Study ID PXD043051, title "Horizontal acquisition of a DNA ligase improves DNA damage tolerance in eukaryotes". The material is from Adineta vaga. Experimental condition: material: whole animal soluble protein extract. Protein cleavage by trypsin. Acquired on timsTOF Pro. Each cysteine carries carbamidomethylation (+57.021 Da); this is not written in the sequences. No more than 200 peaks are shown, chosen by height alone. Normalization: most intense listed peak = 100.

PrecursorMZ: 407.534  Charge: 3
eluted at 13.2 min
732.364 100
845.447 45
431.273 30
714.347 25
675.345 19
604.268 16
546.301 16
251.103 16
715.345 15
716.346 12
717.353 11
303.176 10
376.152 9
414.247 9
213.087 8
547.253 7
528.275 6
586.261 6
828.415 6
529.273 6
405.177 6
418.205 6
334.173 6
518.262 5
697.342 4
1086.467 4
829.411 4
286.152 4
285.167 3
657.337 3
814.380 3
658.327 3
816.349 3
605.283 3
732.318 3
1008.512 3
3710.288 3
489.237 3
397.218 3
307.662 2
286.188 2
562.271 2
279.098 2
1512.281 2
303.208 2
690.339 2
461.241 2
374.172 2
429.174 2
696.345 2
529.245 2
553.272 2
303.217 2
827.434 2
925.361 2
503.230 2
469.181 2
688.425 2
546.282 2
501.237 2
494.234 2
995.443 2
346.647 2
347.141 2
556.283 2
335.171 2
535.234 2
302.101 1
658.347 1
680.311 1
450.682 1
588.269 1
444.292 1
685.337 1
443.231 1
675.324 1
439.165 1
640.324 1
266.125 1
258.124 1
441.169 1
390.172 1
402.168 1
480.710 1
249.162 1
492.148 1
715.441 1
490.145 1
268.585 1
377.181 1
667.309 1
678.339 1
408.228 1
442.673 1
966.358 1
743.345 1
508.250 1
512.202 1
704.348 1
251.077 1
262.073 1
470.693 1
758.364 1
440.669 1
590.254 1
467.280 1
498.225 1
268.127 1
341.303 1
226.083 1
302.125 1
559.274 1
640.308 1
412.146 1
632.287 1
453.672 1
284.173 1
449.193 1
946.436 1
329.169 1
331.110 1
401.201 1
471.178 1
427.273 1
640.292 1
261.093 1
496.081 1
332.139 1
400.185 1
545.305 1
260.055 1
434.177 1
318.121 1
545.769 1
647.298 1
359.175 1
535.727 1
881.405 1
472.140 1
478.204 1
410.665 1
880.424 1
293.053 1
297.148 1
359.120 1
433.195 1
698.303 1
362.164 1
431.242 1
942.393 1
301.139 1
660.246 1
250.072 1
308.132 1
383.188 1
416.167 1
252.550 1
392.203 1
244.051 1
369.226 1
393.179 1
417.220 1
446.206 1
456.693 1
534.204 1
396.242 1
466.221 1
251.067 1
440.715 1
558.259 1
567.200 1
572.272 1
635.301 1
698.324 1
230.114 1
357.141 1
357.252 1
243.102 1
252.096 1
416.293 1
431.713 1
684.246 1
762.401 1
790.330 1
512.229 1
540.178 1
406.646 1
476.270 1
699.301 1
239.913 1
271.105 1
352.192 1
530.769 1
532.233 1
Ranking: {"PDYLGEDQRK": "99%"}
PTMs: none
Monoisotopic mass: 1219.5833 Da
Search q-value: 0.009
Precursor neutral mass: 1219.580 Da
Order not fixed by the main ion series: R9-K10
What each peak is: 213.09: b2, 251.10: int DY-CO, 279.10: int DY, 285.17: int QR, 286.19: y2-NH3, 302.10: int GED, 303.22: y2, 329.17: y5-H2O^2, 376.15: b3, 414.25: y3-NH3, 431.27: y3, 461.24: a4, 489.24: b4, 546.30: y4, 553.27: y9-H2O^2, 562.27: y9^2, 657.34: y5-H2O, 675.35: y5, 714.35: y6-H2O, 715.35: y6-H2O iso1, 716.35: y6-H2O iso2, 717.35: y6-H2O iso3, 732.36: y6, 790.33: b7, 827.43: y7-H2O, 828.42: y7-NH3, 829.41: y7-NH3 iso1, 845.45: y7, 1008.51: y8